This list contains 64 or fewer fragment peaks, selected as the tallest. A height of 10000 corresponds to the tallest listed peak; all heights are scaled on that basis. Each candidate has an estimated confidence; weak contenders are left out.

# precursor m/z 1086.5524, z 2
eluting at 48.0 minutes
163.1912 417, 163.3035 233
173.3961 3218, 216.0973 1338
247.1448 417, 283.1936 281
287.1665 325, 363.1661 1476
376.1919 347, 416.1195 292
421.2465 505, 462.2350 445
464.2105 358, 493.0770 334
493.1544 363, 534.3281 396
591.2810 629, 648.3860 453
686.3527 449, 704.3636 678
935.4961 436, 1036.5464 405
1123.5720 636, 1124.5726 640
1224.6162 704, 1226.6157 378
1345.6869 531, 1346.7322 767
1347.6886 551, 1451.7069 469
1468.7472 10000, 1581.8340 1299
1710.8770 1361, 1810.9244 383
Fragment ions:
648.3860 y5
935.4961 y8 +SAE
1036.5464 y9 +T
1123.5720 y10 +S
1224.6162 y11 +T
686.3527 y12(2+) +F
1468.7472 y13 +P
1581.8340 y14 +L
1710.8770 y15 +E
216.0973 b2 +SQ
363.1661 b3 +F
462.2350 b4 +V
591.2810 b5 +E
704.3636 b6 +L
1451.7069 y13-17
247.1448 internal FV
1124.5726 y10+i
Top candidate: SQFVELPFTSTSAEFNVLR, probability 99%
Modifications: none; Formula: C99H150N24O31; Precursor mass error: +0.2 ppm; Species: Ferrimicrobium acidiphilum; Termini: one end was not made by the enzyme

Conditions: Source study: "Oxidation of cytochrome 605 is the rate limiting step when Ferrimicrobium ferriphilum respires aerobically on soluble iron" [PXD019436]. The sample comes from Ferrimicrobium acidiphilum DSM 19497. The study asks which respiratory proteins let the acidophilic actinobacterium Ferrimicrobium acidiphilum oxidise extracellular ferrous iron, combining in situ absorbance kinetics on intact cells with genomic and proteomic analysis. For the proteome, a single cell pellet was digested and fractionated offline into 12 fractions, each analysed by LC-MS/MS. Enzyme used for proteolysis: trypsin. The fragmentation method was HCD, and the measurements were made on Orbitrap Fusion.